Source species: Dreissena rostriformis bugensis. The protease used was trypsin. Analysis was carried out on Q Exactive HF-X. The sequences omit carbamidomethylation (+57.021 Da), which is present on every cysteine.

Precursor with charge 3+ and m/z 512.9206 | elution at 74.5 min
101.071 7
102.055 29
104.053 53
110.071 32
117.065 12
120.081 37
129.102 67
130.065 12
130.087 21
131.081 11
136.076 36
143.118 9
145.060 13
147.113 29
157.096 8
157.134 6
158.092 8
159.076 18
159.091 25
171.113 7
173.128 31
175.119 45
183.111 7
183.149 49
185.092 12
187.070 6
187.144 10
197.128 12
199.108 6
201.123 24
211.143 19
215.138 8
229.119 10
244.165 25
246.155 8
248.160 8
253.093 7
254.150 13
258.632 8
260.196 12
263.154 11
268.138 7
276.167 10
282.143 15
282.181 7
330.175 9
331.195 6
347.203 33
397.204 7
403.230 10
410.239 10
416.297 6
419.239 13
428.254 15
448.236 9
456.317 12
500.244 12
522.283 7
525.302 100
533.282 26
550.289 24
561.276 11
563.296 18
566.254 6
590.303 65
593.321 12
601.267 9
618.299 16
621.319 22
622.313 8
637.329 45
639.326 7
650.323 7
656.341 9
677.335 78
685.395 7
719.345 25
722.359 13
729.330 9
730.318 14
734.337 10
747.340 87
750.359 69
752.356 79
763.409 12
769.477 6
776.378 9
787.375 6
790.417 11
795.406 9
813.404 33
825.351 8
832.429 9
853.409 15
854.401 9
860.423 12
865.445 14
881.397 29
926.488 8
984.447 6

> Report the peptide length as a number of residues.
Peptide length = 13 residues.

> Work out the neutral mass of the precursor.
Take the m/z, subtract 1.00728, multiply what remains by 3, and you get 1535.740 Da.

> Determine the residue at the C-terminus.
R (arginine).

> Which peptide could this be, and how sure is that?
QRFEGELSGWTAR [very high, 99%]

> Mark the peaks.
- a1, 101.071
- imm E, 102.055
- imm F, 120.081
- y1-NH3, 158.092
- imm W, 159.091
- y1, 175.119
- y2, 246.155
- y4-NH3^2+, 258.632
- b2-NH3, 268.138
- y3-NH3, 330.175
- y3, 347.203
- y4, 533.282
- b4, 561.276
- y5, 590.303
- b5-NH3, 601.267
- b5, 618.299
- y6, 677.335
- a6, 719.345
- b6-H2O, 729.330
- b6-NH3, 730.318
- b6, 747.340
- y7, 790.417
- a7, 832.429
- b7, 860.423

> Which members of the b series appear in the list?
b4, b5, b6 and b7.

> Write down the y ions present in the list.
y1, y2, y3, y4, y5, y6 and y7.

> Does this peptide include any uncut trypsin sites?
1 skipped, after R2.

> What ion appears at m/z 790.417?
Ion y7 is the peak at m/z 790.417: the last 7 residues (LSGWTAR), charge 1+.